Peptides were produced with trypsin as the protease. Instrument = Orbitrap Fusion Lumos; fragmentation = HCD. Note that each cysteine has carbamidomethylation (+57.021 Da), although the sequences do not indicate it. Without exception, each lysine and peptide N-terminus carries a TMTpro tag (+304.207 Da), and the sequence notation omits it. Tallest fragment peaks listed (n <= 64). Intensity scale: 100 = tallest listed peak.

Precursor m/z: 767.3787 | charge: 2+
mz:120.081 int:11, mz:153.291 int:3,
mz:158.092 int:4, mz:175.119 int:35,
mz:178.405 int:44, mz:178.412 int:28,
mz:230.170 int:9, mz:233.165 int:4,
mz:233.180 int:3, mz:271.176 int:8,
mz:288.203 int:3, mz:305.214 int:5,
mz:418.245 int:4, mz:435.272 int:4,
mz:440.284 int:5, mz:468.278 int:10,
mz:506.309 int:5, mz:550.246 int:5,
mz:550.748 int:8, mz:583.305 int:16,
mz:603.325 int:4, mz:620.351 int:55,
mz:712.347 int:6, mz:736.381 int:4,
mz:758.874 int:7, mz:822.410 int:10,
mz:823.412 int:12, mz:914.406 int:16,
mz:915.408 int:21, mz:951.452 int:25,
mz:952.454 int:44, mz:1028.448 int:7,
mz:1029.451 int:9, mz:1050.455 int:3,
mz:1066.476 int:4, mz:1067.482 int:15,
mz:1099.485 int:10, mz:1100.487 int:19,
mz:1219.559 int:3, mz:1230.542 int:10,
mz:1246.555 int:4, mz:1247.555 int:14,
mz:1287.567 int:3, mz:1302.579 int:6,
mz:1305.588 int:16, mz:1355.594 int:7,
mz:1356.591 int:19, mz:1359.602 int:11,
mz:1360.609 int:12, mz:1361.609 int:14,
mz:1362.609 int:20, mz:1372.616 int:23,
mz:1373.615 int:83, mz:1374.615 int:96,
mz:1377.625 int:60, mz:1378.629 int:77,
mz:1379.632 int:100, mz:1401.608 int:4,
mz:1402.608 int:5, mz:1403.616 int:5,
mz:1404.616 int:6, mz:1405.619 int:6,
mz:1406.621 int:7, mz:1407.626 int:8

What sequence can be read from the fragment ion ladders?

The precursor m/z of 767.3787 at charge 2+ translates to a neutral mass of 1532.743 Da.

In the y series, reading runs from the C-terminus and begins at water plus a proton (19.018):
y1 175.119: +156.101 = R
y2 288.203: +113.084 = L/I
y3 435.272: +147.069 = F
y4 506.309: +71.037 = A
y5 620.351: +114.042 = N
y7 822.410: +202.059 = possibly A + M, or D + S (order not shown)
y8 951.452: +129.042 = E
y9 1066.476: +115.024 = D
Delta mass, final y ion to intact peptide (MH+): 467.27 = Y with the terminal +304.21

b series, read from the N-terminus, beginning at a proton (1.007):
b1 468.278: +467.271 = Y with the terminal +304.21
b2 583.305: +115.027 = D
b3 712.347: +129.042 = E
b5 914.406: +202.059 = possibly A + M, or D + S (order not shown)
b6 1028.448: +114.042 = N
b7 1099.485: +71.037 = A
b8 1246.555: +147.070 = F
Remainder from the last b ion to MH+ minus water: 269.18 = possibly L/I + R (order not shown)

Reading, N- to C-terminus: YDE<gap 202.059>NAFLR (unresolved stretches are given as masses). L is written for L/I.

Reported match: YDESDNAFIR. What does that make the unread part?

202.059: SD, 202.059 by calculation
Whole peptide: calculated 1532.743 Da, measured 1532.743.

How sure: firm
Explained peaks: 620.351: y5 | 175.119: y1 | 951.452: y8 | 914.406: b5 | 583.305: b2 | 120.081: Imm-F | 468.278: b1 | 1099.485: b7 | 822.410: y7 | 271.176: y2-NH3 | 1028.448: b6 | 712.347: b3 | 440.284: a1 | 305.214: cleaved tag | 506.309: y4 | 1066.476: y9 | 603.325: y5-NH3 | 435.272: y3 | 158.092: y1-NH3 | 418.245: y3-NH3 | 1246.555: b8 | 288.203: y2